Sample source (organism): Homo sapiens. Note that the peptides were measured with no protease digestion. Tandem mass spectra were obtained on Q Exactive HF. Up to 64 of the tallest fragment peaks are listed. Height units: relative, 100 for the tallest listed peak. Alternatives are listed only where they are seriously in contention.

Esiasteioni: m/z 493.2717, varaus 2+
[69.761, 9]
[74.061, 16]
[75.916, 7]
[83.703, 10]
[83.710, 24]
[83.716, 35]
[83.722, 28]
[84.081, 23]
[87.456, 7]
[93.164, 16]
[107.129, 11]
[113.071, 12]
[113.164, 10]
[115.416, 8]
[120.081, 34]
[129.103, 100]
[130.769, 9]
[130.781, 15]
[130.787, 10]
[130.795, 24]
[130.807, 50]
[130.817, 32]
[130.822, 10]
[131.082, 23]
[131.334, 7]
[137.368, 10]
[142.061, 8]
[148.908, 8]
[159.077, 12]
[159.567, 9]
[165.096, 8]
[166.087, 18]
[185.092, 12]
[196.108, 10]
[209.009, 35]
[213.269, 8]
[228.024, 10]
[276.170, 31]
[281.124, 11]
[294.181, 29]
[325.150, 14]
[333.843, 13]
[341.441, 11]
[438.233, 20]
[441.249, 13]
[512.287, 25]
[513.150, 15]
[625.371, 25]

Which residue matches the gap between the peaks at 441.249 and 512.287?
Taking the difference yields 71.038, in agreement with alanine (A), residue mass 71.037.

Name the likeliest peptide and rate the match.
GTTTLAFKF - near certain, 99%

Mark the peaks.
imm. T at 74.061 | imm. K-17 at 84.081 | imm. F at 120.081 | a2 at 131.082 | b2 at 159.077 | y1 at 166.087 | y2-18 at 276.170 | y2 at 294.181 | y3 at 441.249 | y4 at 512.287 | y5 at 625.371

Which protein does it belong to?
Proteasome subunit beta type-5 (PSMB5, P28074), residues 59 to 67 (not unique: other genes encoding it, 1).

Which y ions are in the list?
y1, y2, y3, y4 and y5.